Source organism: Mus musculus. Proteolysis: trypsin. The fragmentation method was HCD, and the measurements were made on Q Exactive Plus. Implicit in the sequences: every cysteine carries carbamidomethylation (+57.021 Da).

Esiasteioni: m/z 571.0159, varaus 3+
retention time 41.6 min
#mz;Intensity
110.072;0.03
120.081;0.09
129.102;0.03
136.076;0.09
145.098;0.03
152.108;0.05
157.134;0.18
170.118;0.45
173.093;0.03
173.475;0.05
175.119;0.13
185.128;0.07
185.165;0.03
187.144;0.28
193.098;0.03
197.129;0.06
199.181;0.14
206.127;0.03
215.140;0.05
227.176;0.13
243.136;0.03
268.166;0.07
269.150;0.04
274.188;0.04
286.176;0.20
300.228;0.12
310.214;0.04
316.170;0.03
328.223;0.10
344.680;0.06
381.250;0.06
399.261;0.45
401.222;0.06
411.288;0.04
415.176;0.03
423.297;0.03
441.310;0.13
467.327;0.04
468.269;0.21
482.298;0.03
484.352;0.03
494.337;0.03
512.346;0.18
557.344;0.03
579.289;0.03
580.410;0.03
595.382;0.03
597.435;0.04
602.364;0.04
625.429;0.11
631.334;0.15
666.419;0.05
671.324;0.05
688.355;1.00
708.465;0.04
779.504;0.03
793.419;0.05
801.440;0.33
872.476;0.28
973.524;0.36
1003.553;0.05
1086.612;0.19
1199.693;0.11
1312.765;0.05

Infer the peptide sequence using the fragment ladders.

For precursor m/z 571.0159 and charge 3+: neutral mass 1710.026 Da.

y ions, from the C-terminus, starting at water plus a proton (19.018):
y1 175.119: +156.101 = R
y2 274.188: +99.069 = V
y4 468.269: +194.081 = a gap that fits G + H (order open)
y5 631.334: +163.065 = Y
y6 688.355: +57.021 = G
y7 801.440: +113.085 = L/I
y8 872.476: +71.036 = A
y9 973.524: +101.048 = T
y10 1086.612: +113.088 = L/I
y11 1199.693: +113.081 = L/I
y12 1312.765: +113.072 = L/I
Going from the last y ion to the whole peptide (MH+): 398.27 = an unresolved gap

Beginning at a proton (1.007), read the b ions from the N-terminus:
b2 185.128: +184.121 = a gap that fits A + L/I (order open)
b 399.261: +214.133 = a gap that fits L/I + T (order open)
b 512.346: +113.085 = L/I
b 625.429: +113.083 = L/I

Result: [184.121 Da][214.133 Da]LLLTALGY[194.081 Da]VR, incomplete where a mass is shown. Any L could be I.

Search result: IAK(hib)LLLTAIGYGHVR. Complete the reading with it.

184.121 Da is IA, whose residues add up to 184.121.
214.133 Da is K(hib), whose residues add up to 214.132.
194.081 Da is GH, whose residues add up to 194.080.
Peptide mass: 1710.019 Da (calculated).

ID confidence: 90%
Labelled peaks: 175.119 y1, 274.188 y2, 206.127 y3++, 468.269 y4, 631.334 y5, 316.170 y5++, 688.355 y6, 344.680 y6++, 801.440 y7, 401.222 y7++, 872.476 y8, 973.524 y9, 1086.612 y10, 1199.693 y11, 1312.765 y12, 185.128 b2, 399.261 b3, 512.346 b4, 625.429 b5, 671.324 y6-NH3, 381.250 b3-H2O, 494.337 b4-H2O, 157.134 a2, 484.352 a4, 597.435 a5, 145.098 TA-CO internal, 173.093 TA internal, 187.144 LT-CO internal, 197.129 LT-H2O internal, 199.181 LL-CO internal, 215.140 LT internal, 227.176 LL internal, 286.176 AK(hib) internal, 300.228 K(hib)L-CO internal, 328.223 K(hib)L internal, 415.176 GYGH internal, 441.310 K(hib)LL internal, 110.072 imm. H, 136.076 imm. Y